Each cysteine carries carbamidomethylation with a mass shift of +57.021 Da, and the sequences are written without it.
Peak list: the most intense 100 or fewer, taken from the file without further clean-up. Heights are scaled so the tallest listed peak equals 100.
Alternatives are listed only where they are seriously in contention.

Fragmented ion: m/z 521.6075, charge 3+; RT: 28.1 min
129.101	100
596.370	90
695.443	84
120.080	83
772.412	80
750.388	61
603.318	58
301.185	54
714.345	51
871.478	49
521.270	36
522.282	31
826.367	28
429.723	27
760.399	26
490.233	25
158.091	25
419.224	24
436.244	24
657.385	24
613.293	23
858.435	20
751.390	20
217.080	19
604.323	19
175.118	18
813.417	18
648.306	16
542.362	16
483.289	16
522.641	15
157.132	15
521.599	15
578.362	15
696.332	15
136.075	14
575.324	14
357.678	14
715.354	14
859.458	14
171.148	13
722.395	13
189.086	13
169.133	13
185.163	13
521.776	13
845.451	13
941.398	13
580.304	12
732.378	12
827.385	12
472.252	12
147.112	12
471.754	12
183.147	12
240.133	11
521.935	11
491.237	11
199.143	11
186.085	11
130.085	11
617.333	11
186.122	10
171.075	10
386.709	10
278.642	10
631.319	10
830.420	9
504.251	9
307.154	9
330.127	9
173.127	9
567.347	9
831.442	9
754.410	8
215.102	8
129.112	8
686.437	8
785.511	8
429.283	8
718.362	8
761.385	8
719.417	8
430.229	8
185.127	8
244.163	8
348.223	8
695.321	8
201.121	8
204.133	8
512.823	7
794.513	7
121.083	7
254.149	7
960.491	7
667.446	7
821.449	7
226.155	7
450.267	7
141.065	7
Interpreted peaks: y1-H2O+ at 129.10 | immonium F at 120.08 | b6+ at 750.39 | b5+ at 603.32 | y8+ at 714.35 | b4+ at 490.23 | y5+ at 419.22 | y7+ at 613.29 | b6+ isotope at 751.39 | b5+ isotope at 604.32 | y9+ at 813.42 | y8-H2O+ at 696.33 | a5+ at 575.32 | y8++ at 357.68 | y8+ isotope at 715.35 | a6+ at 722.40 | b6-H2O+ at 732.38 | y1+ at 147.11 | b4+ isotope at 491.24 | internal-GAG at 186.09 | y1-NH3+ at 130.09 | y2-H2O+ at 186.12 | y6++ at 278.64 | y7++ at 307.15 | b7-H2O+ at 831.44 | a1+ at 129.11 | y2+ at 204.13 | immonium F isotope at 121.08 | y10+ at 960.49
Peptide candidates:
  RGEFLFVTGHSGAGK 99%
Mass error: +0.3 ppm; Matched intensity: 36%; Cleavages seen: 9 of 14

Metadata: Peptides were produced with trypsin as the protease. Instrument: Orbitrap Exploris 480, HCD.